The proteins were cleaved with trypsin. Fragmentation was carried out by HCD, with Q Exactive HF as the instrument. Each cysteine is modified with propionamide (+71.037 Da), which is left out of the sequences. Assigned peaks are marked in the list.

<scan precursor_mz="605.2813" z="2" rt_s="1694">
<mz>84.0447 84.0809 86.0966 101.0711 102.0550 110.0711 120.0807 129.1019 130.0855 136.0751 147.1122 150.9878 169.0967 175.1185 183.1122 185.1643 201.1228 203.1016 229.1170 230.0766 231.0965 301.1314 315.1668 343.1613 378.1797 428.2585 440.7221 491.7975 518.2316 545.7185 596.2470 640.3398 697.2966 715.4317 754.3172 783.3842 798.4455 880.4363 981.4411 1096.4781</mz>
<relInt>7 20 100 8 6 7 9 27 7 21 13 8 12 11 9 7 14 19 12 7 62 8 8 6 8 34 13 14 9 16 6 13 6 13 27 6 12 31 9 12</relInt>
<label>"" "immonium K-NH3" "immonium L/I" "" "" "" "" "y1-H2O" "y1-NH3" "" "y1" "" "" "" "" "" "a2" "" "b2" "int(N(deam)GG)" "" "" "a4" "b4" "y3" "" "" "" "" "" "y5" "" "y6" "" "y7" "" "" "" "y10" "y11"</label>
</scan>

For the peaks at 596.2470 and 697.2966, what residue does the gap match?
Gap: 101.0496 | Match: threonine (T) | Residue mass: 101.0477

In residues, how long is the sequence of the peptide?
Peptide length = 12 residues.

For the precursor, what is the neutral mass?
1208.548 Da, which is the difference m/z − 1.00728 multiplied by 2.

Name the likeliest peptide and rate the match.
1. LN(deam)GGLGTSMGCK 0.99

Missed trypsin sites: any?
Missed sites: 0.

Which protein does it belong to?
UTP--glucose-1-phosphate uridylyltransferase (UGP2, Q16851), residues 113 to 124.